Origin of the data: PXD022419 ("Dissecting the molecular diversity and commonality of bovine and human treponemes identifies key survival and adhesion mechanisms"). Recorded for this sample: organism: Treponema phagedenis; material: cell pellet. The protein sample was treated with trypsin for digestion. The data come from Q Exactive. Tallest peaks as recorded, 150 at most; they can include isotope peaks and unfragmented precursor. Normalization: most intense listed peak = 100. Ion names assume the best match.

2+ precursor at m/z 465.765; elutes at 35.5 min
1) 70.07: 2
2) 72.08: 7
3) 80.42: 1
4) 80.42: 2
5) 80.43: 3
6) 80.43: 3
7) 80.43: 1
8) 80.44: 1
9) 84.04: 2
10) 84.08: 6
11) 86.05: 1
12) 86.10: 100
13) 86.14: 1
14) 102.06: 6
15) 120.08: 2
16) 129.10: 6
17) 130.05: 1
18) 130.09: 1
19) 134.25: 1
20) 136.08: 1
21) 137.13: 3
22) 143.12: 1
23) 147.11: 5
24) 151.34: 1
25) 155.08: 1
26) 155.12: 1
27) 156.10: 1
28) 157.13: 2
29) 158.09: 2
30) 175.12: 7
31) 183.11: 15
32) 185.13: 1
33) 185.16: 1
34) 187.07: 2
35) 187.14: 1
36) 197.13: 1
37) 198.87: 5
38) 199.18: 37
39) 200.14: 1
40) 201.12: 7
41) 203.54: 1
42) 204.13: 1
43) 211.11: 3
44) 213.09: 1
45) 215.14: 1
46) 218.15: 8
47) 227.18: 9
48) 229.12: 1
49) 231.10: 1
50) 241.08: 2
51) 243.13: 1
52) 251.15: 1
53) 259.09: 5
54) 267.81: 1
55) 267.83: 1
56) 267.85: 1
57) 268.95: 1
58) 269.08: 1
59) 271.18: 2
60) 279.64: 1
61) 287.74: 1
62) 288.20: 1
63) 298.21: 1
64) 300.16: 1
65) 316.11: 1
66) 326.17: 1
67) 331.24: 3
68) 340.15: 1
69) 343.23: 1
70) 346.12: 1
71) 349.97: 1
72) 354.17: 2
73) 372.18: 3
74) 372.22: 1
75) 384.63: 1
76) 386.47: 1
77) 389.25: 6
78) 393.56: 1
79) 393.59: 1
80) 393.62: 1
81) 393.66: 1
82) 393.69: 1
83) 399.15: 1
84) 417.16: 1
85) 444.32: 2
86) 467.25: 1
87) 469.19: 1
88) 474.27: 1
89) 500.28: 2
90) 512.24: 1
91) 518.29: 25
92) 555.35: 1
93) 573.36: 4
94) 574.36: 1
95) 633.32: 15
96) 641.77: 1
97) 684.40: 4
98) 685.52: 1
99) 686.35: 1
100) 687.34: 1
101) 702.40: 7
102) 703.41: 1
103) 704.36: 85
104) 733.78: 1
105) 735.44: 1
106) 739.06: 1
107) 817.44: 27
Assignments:
175.12 → y1
288.20 → y2
389.25 → y3
518.29 → y4
633.32 → y5
704.36 → y6
817.44 → y7
227.18 → b2
298.21 → b3
158.09 → y1-NH3
271.18 → y2-NH3
372.22 → y3-NH3
500.28 → y4-H2O
686.35 → y6-H2O
687.34 → y6-NH3
199.18 → a2
157.13 → LA-CO internal
185.13 → LA internal
187.07 → AD internal
187.14 → TL-CO internal
197.13 → TL-H2O internal
213.09 → ET-H2O internal
215.14 → TL internal
231.10 → ET internal
300.16 → LAD internal
316.11 → ADE internal
346.12 → DET internal
417.16 → ADET internal
84.04 → immonium E-H2O
86.10 → immonium L/I
102.06 → immonium E
Proposed sequence: ILADETLR (99%)
Modified residues: none
Theoretical neutral mass: 929.5182 Da
Intensity explained: 70%
Bond coverage: 7 of 7
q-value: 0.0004
Protein: 1-acyl-sn-glycerol-3-phosphate acyltransferase (FUT82_00990, A0A0B7GYV1)
Position in protein: 151-158
Precursor neutral mass: 929.515 Da